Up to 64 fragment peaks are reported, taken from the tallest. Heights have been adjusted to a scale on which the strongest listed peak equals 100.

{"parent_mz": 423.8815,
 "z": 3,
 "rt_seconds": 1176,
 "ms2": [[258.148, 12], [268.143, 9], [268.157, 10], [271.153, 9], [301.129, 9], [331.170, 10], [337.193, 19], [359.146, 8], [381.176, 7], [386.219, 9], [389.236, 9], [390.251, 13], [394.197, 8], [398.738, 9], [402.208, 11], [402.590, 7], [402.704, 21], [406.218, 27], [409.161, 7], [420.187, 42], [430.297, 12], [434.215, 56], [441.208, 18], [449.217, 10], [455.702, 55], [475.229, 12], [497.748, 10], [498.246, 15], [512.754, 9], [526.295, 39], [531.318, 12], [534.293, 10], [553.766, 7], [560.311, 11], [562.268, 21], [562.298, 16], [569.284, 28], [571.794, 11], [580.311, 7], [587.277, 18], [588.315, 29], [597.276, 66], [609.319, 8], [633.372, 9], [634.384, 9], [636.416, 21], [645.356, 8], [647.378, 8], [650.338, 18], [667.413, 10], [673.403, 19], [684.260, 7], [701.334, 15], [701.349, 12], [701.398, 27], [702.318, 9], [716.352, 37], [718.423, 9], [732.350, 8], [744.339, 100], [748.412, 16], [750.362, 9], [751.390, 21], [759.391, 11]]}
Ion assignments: 258.148 = y2-H2O | 271.153 = b3 | 337.193 = y5^2 | 389.236 = y3 | 406.218 = a4 | 434.215 = b4 | 441.208 = b7^2 | 497.748 = b8^2 | 526.295 = y4 | 553.766 = b9-NH3^2 | 562.268 = b9^2 | 569.284 = a5 | 597.276 = b5 | 716.352 = a6 | 744.339 = b6
Proposed sequence: RGGYYFHIEK
Confidence in the match: 0.90
Alternative assignments: RGGYYFHLEK, probability 0.05
These differ only by I and L, which have the same mass.
Modified residues: none; Chemical formula: C60H84N16O15; Precursor mass error: -5.9 ppm; Explained intensity: 41%; Bond coverage: 7 of 9; Measured neutral mass: 1268.623 Da

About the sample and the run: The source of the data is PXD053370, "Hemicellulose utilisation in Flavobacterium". The sample is from Flavobacterium sp. F52. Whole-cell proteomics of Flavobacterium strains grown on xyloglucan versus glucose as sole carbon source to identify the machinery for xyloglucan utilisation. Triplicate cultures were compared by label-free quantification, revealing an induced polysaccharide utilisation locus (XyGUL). Cultures harvested at mid-late growth, lysed by boiling in LDS buffer, single SDS-PAGE gel band excised, reduced/alkylated, trypsin digested; nanoLC-ESI-MS/MS on Orbitrap Fusion, 60 min gradient, 25 cm column; MaxQuant LFQ. The sample: strain: DSM2064 (UW101); material: whole cells; medium: minimal A medium with xyloglucan. The peptides come from proteins digested with trypsin. Data were collected on Orbitrap Fusion.